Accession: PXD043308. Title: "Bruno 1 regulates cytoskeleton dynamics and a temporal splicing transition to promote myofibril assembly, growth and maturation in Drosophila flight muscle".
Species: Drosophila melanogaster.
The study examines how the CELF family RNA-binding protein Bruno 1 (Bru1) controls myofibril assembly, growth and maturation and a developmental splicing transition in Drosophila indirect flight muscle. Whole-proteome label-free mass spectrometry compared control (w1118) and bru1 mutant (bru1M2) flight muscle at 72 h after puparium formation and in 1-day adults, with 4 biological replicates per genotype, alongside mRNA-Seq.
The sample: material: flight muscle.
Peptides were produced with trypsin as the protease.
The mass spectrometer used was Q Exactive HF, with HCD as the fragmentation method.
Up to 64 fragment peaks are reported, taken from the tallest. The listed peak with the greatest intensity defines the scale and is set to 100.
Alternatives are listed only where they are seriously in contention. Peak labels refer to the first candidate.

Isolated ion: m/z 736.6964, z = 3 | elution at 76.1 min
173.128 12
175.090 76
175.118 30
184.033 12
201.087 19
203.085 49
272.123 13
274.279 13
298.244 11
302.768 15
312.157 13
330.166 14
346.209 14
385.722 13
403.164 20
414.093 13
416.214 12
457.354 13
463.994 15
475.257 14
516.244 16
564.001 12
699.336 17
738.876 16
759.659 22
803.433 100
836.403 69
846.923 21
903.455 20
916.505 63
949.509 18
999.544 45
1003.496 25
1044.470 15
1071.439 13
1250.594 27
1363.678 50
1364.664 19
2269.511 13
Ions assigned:
346.21 → y4
475.26 → y5
699.34 → y7
836.40 → y8
1250.59 → y11
1363.68 → y12
738.88 → y13(2+)
846.92 → y15(2+)
903.46 → y16(2+)
1003.50 → y18(2+)
203.09 → b2
403.16 → b4
516.24 → b5
175.09 → a2
201.09 → internal AE
272.12 → internal AAE
312.16 → internal ELS-H2O
330.17 → internal ELS
Likeliest peptide: MAAELSEILDWLHSHEGAAK [99%]
Elemental formula: C97H150N26O31S | Theoretical neutral mass: 2207.0681 Da | Backbone bonds with an ion: 10 of 19 | Protein: Muscle-specific protein 300 kDa (Msp300, M9MRD1) | Residues: 7457-7476 | Organism: Drosophila melanogaster | Measured neutral mass: 2207.067 Da | Stretches of unproven order: M1-A2, A3-E4, S6-E7, D10-L12, S14-H15, G17-K20